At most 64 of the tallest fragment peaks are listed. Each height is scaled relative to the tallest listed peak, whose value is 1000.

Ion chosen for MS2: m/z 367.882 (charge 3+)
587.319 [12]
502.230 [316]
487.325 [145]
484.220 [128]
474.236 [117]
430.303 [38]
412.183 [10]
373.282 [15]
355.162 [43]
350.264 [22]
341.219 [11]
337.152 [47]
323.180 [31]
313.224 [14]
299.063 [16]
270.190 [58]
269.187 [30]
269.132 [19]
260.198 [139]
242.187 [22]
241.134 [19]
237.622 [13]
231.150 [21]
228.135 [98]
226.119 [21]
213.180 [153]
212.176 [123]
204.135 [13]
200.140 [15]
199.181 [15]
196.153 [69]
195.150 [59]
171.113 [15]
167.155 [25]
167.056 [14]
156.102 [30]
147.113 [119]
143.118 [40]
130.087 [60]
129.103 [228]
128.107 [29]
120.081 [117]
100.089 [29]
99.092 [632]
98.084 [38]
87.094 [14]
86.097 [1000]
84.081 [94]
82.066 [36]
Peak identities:
- imm L/I, 86.097
- b4, 502.230
- y1-18, 129.103
- y5, 487.325
- y2, 260.198
- b4-18, 484.220
- y1, 147.113
- a4, 474.236
- imm F, 120.081
- LGG internal, 228.135
- imm K-17, 84.081
- y1-17, 130.087
- b3-18, 337.152
- b3, 355.162
- LG-28 internal, 143.118
- y4, 430.303
- y2-18, 242.187
- y3, 373.282
- LG internal, 171.113
- LGGI internal, 341.219
Ranking:
#1 [-18.0106]-EDKFLGGILK (confidence 99%)
PTMs: cyclisation to pyroglutamate on the N-terminus; Molecular formula: C52H84N12O14; Share of listed intensity explained: 64%; Backbone bonds with an ion: 7 of 9; Order taken from the database: E1-K3

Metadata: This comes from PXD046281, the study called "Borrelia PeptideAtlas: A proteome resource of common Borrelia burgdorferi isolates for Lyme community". Source organism: Borreliella burgdorferi. The sample: run type: fraction series; strain: B31-5A4; extract: total proteome, high pH reversed-phase fractionation; fraction: fraction 6.